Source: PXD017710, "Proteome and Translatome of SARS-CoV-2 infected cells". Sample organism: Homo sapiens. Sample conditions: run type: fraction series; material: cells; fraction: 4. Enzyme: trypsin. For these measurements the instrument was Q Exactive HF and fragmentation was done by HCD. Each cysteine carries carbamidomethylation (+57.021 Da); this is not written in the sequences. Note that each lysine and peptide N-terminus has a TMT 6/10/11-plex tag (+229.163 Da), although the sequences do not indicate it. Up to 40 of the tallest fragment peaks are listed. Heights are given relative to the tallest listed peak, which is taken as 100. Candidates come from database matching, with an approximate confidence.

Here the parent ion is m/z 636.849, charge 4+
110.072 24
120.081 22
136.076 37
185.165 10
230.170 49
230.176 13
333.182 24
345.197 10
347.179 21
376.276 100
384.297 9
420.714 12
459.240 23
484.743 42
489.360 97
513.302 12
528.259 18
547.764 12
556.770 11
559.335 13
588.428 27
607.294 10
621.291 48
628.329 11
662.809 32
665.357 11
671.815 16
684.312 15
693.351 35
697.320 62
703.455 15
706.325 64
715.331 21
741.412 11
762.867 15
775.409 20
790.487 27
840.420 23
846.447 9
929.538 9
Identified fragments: 376.276 y1 +K, 489.360 y2 +L, 588.428 y3 +V, 703.455 y4 +D, 790.487 y5 +S, 345.197 b1 +D, 459.240 b2 +N, 693.351 b4 +PH, 347.179 b4++, 840.420 b5 +F, 420.714 b5++, 484.743 b6++ +Q, 528.259 b7++ +S, 556.770 b8++ +G, 621.291 b9++ +E, 671.815 b10++ +T, 715.331 b11++ +S, 547.764 b8-H2O++, 662.809 b10-H2O++, 706.325 b11-H2O++, 762.867 b12-H2O++, 665.357 a4, 110.072 imm(H), 120.081 imm(F), 230.170 cleaved tag
Sequences that fit:
1) DNPHFQSGETSIVISDVLK, probability 0.99
Chemical formula: C107[13C]8H184N26[15N]2O36
Calculated mass: 2543.3637 Da
Explained intensity: 74%
Cleavages seen: 15 of 18
Source protein: Tight junction protein 1 (TJP1, Q07157)
Taxon: Homo sapiens